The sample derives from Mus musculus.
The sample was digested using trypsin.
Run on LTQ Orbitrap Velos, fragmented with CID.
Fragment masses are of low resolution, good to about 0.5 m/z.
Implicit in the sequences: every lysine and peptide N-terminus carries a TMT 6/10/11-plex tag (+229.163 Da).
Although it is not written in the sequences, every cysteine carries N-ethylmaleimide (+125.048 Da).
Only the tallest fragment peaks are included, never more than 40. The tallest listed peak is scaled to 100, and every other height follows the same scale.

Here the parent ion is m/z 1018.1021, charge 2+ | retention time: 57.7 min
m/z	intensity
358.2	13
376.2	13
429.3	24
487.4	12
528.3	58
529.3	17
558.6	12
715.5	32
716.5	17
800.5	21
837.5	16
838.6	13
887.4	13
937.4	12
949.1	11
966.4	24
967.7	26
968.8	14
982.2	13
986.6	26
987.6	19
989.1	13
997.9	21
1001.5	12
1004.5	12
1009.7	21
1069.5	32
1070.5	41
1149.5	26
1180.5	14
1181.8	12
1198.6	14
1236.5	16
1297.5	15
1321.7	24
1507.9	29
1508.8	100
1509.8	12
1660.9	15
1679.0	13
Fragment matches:
* 528.3 = b3
* 1069.5 = y7
* 715.5 = y4
* 1507.9 = y11
* 966.4 = b7
* 429.3 = b2
* 529.3 = b3+i
* 716.5 = y4+i
* 837.5 = b6
* 1297.5 = y9
* 1660.9 = y13-NH3
* 1198.6 = y8
* 1180.5 = y8-H2O
* 358.2 = b1
* 376.2 = y1
Call: QAVPIVEPQEPEIK - near certain
Mods: only the fixed ones
Formula: C87[13C]8H157N19[15N]2O27
Calculated monoisotopic mass: 2034.1767 Da
Error: +6.4 ppm
Matched intensity: 39%
From protein: Transcription factor 20 (Tcf20, Q9EPQ8)
Residues: 1628-1641
Protein's organism: Mus musculus